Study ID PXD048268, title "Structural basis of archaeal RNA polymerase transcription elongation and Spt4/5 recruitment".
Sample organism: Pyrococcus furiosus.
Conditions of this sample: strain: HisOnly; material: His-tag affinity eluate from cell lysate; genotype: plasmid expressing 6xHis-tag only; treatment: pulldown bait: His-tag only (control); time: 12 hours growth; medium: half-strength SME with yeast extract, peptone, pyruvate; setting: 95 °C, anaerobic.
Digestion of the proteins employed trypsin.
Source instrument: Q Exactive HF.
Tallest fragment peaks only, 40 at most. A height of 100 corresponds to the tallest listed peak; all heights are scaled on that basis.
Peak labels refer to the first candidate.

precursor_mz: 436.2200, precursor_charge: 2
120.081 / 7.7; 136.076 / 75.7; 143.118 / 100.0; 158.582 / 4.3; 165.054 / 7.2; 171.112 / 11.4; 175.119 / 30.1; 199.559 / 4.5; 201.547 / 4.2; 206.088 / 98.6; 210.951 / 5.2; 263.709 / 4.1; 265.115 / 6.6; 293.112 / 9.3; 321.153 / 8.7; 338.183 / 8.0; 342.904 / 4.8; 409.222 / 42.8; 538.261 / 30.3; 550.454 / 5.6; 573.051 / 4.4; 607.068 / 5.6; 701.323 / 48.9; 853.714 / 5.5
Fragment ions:
ion	m/z
y1	175.119
y2	338.183
y3	409.222
y4	538.261
y5	701.323
b2	171.112
y2-NH3	321.153
a2	143.118
internal YE	293.112
imm Y	136.076
Top candidate: GIYEAYR - 99%
Modified residues: none | Elemental formula: C40H58N10O12 | Backbone bonds with an ion: 5 of 6 | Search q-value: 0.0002 | Organism: Pyrococcus furiosus | Order not fixed by the main ion series: G1-I2